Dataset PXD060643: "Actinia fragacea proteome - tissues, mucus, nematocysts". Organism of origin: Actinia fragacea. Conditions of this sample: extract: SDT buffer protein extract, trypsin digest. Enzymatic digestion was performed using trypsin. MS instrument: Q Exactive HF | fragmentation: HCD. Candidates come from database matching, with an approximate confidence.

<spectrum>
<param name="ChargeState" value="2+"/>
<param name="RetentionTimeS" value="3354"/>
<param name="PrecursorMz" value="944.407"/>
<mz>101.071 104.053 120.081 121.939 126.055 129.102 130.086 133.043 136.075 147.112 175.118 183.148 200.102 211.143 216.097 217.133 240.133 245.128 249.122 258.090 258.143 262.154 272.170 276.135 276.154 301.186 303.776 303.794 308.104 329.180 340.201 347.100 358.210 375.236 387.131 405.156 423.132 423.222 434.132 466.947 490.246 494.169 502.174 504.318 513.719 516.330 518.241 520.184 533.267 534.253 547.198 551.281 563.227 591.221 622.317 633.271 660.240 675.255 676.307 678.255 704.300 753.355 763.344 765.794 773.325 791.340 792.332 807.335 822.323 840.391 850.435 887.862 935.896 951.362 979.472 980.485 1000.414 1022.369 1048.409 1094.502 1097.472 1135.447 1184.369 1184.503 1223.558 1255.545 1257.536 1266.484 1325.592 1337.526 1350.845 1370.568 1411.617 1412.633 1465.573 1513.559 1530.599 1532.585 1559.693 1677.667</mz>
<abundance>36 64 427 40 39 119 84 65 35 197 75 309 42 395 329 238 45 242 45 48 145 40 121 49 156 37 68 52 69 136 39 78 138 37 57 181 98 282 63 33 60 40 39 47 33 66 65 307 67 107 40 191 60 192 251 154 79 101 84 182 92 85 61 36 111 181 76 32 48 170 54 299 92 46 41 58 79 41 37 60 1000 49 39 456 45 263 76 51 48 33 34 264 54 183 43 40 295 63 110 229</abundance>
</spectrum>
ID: LPFC[Carbamidomethyl]DASPC[Carbamidomethyl]SMAQFEK, probability 0.99
Mods: carbamidomethylation on C4 and carbamidomethylation on C9; Calculated monoisotopic mass: 1886.8001 Da; Share of listed intensity explained: 78%; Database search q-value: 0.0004; Precursor neutral mass: 1886.799 Da
Fragment ions: 147.112: y1 | 276.154: y2 | 423.222: y3 | 551.281: y4 | 622.317: y5 | 753.355: y6 | 840.391: y7 | 1000.414: y8 | 1097.472: y9 | 1184.503: y10 | 1255.545: y11 | 1370.568: y12 | 1530.599: y13 | 765.794: y13 2+ | 1677.667: y14 | 887.862: y15 2+ | 211.143: b2 | 358.210: b3 | 518.241: b4 | 633.271: b5 | 704.300: b6 | 791.340: b7 | 1048.409: b9 | 1135.447: b10 | 1266.484: b11 | 1337.526: b12 | 1465.573: b13 | 129.102: y1-H2O | 130.086: y1-NH3 | 258.143: y2-H2O | 533.267: y4-H2O | 534.253: y4-NH3 | 1513.559: y13-NH3 | 340.201: b3-H2O | 773.325: b7-H2O | 183.148: a2 | 490.246: a4 | 676.307: a6 | 763.344: a7 | 935.896: parent-NH3 2+ | 200.102: int. AQ | 217.133: int. PF-CO | 245.128: int. PF | 258.090: int. PC[Carbamidomethyl] | 276.135: int. QF | 308.104: int. FC[Carbamidomethyl] | 347.100: int. C[Carbamidomethyl]DA | 405.156: int. PFC[Carbamidomethyl] | 423.132: int. FC[Carbamidomethyl]D | 434.132: int. C[Carbamidomethyl]DAS | 494.169: int. FC[Carbamidomethyl]DA | 520.184: int. PFC[Carbamidomethyl]D | 547.198: int. PC[Carbamidomethyl]SMA | 591.221: int. PFC[Carbamidomethyl]DA | 675.255: int. PC[Carbamidomethyl]SMAQ | 678.255: int. PFC[Carbamidomethyl]DAS | 101.071: immonium Q | 104.053: immonium M | 120.081: immonium F | 133.043: immonium C(cam)